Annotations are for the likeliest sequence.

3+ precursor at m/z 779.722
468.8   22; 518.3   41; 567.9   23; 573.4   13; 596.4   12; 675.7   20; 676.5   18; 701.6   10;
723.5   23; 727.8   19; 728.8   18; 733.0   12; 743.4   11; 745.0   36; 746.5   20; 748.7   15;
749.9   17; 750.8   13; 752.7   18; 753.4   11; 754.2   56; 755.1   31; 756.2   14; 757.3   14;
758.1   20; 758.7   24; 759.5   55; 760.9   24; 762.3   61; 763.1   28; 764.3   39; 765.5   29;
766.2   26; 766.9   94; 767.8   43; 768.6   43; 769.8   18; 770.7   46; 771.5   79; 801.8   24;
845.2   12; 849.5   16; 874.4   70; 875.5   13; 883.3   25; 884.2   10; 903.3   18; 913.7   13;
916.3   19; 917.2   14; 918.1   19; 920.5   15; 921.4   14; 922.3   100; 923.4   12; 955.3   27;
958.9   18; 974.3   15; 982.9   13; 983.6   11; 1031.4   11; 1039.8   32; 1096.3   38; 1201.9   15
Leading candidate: no reliable match
Observed mass: 2336.144 Da

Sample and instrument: In terms of species, the sample is from Mus musculus. Digestion was done with trypsin. Spectra from Orbitrap Fusion ETD, fragmentation method CID. Fragments were measured at unit resolution, so match them within 0.5 m/z.